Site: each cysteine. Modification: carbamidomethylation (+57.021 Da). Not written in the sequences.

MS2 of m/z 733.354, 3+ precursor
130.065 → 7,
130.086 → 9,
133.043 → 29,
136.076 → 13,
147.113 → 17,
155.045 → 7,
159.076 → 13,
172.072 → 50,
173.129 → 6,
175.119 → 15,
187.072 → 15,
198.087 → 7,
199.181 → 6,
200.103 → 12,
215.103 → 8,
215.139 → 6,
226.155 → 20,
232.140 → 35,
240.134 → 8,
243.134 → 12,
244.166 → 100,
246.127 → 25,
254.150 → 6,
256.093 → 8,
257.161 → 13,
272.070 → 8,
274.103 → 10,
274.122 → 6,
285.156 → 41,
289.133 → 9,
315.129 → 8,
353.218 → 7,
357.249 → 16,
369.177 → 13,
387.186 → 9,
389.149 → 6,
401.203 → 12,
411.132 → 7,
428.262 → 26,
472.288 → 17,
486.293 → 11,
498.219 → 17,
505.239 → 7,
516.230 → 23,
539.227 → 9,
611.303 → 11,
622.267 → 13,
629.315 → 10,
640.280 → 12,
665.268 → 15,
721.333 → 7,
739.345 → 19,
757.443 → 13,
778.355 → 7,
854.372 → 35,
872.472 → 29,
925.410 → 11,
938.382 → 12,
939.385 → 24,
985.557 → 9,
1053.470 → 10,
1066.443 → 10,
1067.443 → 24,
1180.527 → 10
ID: KCSYTVDAQCIDGTIEIPK, 99%
PTMs: only the fixed ones | Molecular formula: C93H152N24O33S2 | Bonds covered: 14 of 18 | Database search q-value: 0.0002 | Residues the ladder does not order: K1-C2, S3-Y4, G13-I15
Matched peaks:
244.166,y(2)
854.372,b(7)
872.472,y(8)
133.043,imm C(cam)
226.155,y(2)-H2O
739.345,b(6)
147.113,y(1)
357.249,y(3)
136.076,imm Y
757.443,y(7)
622.267,b(5)-H2O
401.203,internal GTIE
640.280,b(5)
925.410,b(8)
486.293,y(4)
1053.470,b(9)
274.103,internal DGT
289.133,b(2)
985.557,y(9)
539.227,b(4)
387.186,internal TVDA
130.086,y(1)-NH3
315.129,internal DAQ
256.093,internal DGT-H2O
411.132,internal CSY
721.333,b(6)-H2O
389.149,internal CID

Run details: The sample material stems from Equus caballus. The sample: material: synovial fluid; health: osteochondrosis; extract: ProteoMiner low-abundance protein enrichment, on-bead tryptic digest. For digestion, trypsin was used. These spectra were measured on Q Exactive.